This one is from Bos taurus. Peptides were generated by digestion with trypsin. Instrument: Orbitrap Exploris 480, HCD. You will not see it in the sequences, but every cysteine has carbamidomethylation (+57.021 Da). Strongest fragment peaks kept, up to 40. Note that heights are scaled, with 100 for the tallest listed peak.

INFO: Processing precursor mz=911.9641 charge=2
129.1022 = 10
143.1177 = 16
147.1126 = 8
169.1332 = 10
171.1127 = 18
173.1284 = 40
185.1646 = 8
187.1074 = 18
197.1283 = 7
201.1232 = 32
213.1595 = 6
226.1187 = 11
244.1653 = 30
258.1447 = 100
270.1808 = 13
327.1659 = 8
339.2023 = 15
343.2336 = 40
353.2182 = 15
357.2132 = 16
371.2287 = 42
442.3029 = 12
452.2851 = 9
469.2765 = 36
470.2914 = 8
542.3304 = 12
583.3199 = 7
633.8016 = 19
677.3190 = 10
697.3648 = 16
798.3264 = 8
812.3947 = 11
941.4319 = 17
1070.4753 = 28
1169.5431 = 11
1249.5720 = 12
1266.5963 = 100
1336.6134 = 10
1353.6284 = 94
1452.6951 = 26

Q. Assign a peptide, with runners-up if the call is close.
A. SIGLVSPVEEDNNPQPK
Confidence in the match: 0.99
Competing matches: none found

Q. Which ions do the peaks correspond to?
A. b3 (258.1447) | y11 (1266.5963) | y12 (1353.6284) | b4 (371.2287) | a4 (343.2336) | a2 (173.1284) | y4 (469.2765) | b2 (201.1232) | y2 (244.1653) | y9 (1070.4753) | y13 (1452.6951) | y11^2 (633.8016) | VS internal (187.1074) | IG internal (171.1127) | y8 (941.4319) | IG-28 internal (143.1177) | y6 (697.3648) | GLVS internal (357.2132) | b4-18 (353.2182) | GLV internal (270.1808) | y11-17 (1249.5720) | y7 (812.3947) | PQ internal (226.1187) | y10 (1169.5431) | y1-18 (129.1022) | y12^2 (677.3190) | PV-28 internal (169.1332) | b5-18 (452.2851) | LV-28 internal (185.1646) | y1 (147.1126) | y5 (583.3199) | PV internal (197.1283) | LV internal (213.1595)

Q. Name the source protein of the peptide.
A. Prenylcysteine oxidase 1 (PCYOX1, F1N2K1), residues 385 to 401.

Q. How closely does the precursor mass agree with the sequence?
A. Calculated m/z: 911.9627; error: +1.5 ppm.

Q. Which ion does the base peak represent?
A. The signal at m/z 258.1447 corresponds to b3, namely the first 3 residues (SIG), charge 1+.

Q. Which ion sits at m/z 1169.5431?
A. The ion at m/z 1169.5431 is y10, corresponding to the last 10 residues (VEEDNNPQPK), charge 1+.